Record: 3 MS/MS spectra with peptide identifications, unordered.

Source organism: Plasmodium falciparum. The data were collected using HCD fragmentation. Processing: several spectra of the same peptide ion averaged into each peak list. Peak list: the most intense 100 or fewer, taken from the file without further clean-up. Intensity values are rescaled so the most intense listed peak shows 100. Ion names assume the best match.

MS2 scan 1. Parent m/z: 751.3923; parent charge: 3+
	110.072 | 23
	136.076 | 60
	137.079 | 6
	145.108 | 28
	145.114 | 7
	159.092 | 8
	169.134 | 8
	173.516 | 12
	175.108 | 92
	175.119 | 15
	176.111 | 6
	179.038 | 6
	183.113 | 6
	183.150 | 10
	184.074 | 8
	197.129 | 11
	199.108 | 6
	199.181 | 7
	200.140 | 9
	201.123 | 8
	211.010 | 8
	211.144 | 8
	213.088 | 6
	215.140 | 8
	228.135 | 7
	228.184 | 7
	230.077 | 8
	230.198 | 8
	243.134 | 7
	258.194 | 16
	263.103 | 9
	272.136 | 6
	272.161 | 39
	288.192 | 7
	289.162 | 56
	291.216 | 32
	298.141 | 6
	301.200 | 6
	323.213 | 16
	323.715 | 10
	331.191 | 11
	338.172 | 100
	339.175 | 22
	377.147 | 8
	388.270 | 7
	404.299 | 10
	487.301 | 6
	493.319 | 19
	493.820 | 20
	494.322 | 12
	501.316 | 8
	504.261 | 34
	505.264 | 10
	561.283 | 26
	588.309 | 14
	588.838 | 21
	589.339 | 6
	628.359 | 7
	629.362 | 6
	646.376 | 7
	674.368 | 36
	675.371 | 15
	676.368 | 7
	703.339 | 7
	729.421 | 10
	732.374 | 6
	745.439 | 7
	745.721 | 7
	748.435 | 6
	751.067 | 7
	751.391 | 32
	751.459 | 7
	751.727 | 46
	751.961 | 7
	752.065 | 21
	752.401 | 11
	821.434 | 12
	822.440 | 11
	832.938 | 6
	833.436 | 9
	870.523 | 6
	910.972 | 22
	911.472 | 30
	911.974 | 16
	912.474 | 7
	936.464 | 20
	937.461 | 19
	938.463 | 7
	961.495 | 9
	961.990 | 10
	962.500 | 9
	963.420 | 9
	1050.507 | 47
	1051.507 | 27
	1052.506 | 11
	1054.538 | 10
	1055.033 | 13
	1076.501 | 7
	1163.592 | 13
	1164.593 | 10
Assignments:
mz,ion
175.119,y1+ +R
289.162,y2+ +N
588.309,y5+ +AID
703.339,y6+ +D
963.420,y8+ +ME
1076.501,y9+ +I
732.374,y11++ +K[+144.1021]D
910.972,y14++ +PFI
961.495,y15++ +T
331.191,b1+ +[+144.1021]-W
588.838,b7++
832.938,b11++
272.136,y2-NH3+
745.721,p-NH3+++
751.391,p+++
159.092,immonium W
145.108,whole tag
589.339,b7++ isotope
751.727,p+++ isotope
752.065,p+++ 2nd isotope
752.401,p+++ 3rd isotope
833.436,b11++ isotope
911.472,y14++ isotope
911.974,y14++ 2nd isotope
912.474,y14++ 3rd isotope
961.990,y15++ isotope
962.500,y15++ 2nd isotope
Candidate: [+144.1021]-WTPFIK[+144.1021]DIMEDAIDNR, probability 0.99
PTMs: an iTRAQ 4-plex tag on the N-terminus and an iTRAQ 4-plex tag on K6 | Elemental formula: C96[13C]6H158N24[15N]2O29S

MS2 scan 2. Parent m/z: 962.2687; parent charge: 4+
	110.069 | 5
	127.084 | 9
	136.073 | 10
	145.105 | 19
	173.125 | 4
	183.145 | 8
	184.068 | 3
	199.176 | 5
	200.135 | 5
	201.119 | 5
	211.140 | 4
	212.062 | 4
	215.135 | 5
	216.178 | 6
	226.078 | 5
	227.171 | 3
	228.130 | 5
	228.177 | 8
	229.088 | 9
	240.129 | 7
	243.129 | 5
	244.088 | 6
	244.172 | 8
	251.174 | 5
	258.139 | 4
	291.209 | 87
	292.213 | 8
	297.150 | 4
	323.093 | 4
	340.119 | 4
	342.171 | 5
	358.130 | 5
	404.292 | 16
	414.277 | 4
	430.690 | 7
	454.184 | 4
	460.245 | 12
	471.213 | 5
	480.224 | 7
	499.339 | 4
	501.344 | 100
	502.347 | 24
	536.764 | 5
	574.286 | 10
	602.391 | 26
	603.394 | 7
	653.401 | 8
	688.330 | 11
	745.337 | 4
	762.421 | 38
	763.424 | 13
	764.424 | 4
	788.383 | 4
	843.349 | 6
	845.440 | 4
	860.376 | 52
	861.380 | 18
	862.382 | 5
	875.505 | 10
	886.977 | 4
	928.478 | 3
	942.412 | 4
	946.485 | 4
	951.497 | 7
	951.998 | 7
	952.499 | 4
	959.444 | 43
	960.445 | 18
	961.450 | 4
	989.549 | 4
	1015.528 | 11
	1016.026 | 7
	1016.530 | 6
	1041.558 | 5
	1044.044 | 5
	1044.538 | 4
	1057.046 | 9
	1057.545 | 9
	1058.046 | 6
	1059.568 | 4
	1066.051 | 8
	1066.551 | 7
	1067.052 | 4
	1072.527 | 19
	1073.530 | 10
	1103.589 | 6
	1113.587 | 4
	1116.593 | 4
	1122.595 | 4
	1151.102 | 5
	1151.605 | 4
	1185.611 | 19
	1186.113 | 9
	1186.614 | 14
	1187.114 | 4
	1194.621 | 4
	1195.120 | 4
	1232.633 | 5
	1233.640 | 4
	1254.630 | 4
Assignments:
mz,ion
291.209,y1+ +K[+144.1021]
404.292,y2+ +I
501.344,y3+ +P
251.174,y3++
602.391,y4+ +T
762.421,y5+ +C[+57.0215]
875.505,y6+ +I
989.549,y7+ +N
1103.589,y8+ +N
1232.633,y9+ +E
244.172,b1+ +[+144.1021]-V
460.245,b3+ +SE
574.286,b4+ +N
688.330,b5+ +N
745.337,b6+ +G
860.376,b7+ +D
959.444,b8+ +V
1072.527,b9+ +I
1185.611,b10+ +L
886.977,b14++
951.497,b15++ +E
1015.528,b16++ +Q
1066.051,b17++ +T
1122.595,b18++ +I
1151.102,b19++ +G
1194.621,b20++ +S
843.349,b7-NH3+
942.412,b8-NH3+
1254.630,b11-H2O+
1057.046,b17-H2O++
1113.587,b18-H2O++
216.178,a1+
1044.538,a9+
173.125,int(LS-CO)
183.145,int(PI-CO)
199.176,int(IL-CO)
200.135,int(NI-CO)
201.119,int(LS)
211.140,int(PI)
215.135,int(TI)
226.078,int(EN-H2O)
227.171,int(IL)
228.130,int(NI)
229.088,int(NN)
240.129,int(IGS-H2O)
243.129,int(IE)
244.088,int(EN)
258.139,int(IGS)
340.119,int(ENN-H2O)
342.171,int(NNI)
358.130,int(ENN)
471.213,int(IENN)
145.105,whole tag
292.213,y1+ isotope
502.347,y3+ isotope
603.394,y4+ isotope
763.424,y5+ isotope
764.424,y5+ 2nd isotope
861.380,b7+ isotope
862.382,b7+ 2nd isotope
951.998,b15++ isotope
952.499,b15++ 2nd isotope
960.445,b8+ isotope
961.450,b8+ 2nd isotope
1016.026,b16++ isotope
1016.530,b16++ 2nd isotope
1057.545,b17-H2O++ isotope
1058.046,b17-H2O++ 2nd isotope
1066.551,b17++ isotope
1067.052,b17++ 2nd isotope
1073.530,b9+ isotope
1151.605,b19++ isotope
1186.614,b10+ isotope
1195.120,b20++ isotope
1233.640,y9+ isotope
Candidate: [+144.1021]-VSENNGDVILSIDK[+144.1021]EQTIGSLIENNIC[+57.0215]TPIK[+144.1021], probability 0.99
PTMs: an iTRAQ 4-plex tag on the N-terminus, an iTRAQ 4-plex tag on K14, carbamidomethylation on C27 and an iTRAQ 4-plex tag on K31 | Elemental formula: C157[13C]9H281N42[15N]3O56S

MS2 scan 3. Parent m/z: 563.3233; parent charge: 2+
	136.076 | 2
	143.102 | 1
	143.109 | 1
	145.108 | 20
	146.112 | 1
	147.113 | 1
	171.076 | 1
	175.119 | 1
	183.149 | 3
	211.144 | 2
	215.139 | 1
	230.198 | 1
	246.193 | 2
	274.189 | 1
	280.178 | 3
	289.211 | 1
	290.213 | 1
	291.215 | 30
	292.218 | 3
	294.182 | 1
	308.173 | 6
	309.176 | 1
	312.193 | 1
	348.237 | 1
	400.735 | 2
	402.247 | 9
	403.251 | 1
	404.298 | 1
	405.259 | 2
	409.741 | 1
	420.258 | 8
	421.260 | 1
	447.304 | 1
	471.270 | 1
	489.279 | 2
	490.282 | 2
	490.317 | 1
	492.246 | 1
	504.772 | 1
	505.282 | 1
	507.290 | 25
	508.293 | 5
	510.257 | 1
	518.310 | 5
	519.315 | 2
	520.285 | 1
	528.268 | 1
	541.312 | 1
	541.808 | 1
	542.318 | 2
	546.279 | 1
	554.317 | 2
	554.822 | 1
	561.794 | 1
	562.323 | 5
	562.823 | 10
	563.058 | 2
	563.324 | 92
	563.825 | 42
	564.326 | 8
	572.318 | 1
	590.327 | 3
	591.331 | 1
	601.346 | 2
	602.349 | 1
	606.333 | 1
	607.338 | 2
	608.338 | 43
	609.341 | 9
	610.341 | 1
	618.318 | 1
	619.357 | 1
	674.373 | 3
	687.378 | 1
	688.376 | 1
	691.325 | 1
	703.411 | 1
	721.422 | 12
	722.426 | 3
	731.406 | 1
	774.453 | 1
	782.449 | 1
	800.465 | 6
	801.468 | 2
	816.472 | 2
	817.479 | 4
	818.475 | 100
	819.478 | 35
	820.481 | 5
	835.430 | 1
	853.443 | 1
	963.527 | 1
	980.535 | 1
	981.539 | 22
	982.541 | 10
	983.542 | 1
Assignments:
mz,ion
291.215,y1+ +K[+144.1021]
420.258,y2+ +E
507.290,y3+ +S
608.338,y4+ +T
721.422,y5+ +L
818.475,y6+ +P
409.741,y6++
308.173,b1+ +[+144.1021]-Y
518.310,b3+ +PL
619.357,b4+ +T
835.430,b6+ +SE
274.189,y1-NH3+
402.247,y2-H2O+
489.279,y3-H2O+
590.327,y4-H2O+
703.411,y5-H2O+
800.465,y6-H2O+
400.735,y6-H2O++
601.346,b4-H2O+
280.178,a1+
490.317,a3+
554.317,p-H2O++
563.324,p++
183.149,int(PL-CO)
211.144,int(PL)
215.139,int(LT)
294.182,int(PLT-H2O)
312.193,int(PLT)
528.268,int(PLTSE)
136.076,immonium Y
145.108,whole tag
146.112,whole tag isotope
292.218,y1+ isotope
309.176,b1+ isotope
403.251,y2-H2O+ isotope
421.260,y2+ isotope
508.293,y3+ isotope
519.315,b3+ isotope
554.822,p-H2O++ isotope
563.825,p++ isotope
564.326,p++ 2nd isotope
591.331,y4-H2O+ isotope
602.349,b4-H2O+ isotope
609.341,y4+ isotope
610.341,y4+ 2nd isotope
722.426,y5+ isotope
801.468,y6-H2O+ isotope
819.478,y6+ isotope
820.481,y6+ 2nd isotope
Candidate: [+144.1021]-YPLTSEK[+144.1021], probability 0.99
PTMs: an iTRAQ 4-plex tag on the N-terminus and an iTRAQ 4-plex tag on K7 | Elemental formula: C46[13C]6H84N10[15N]2O15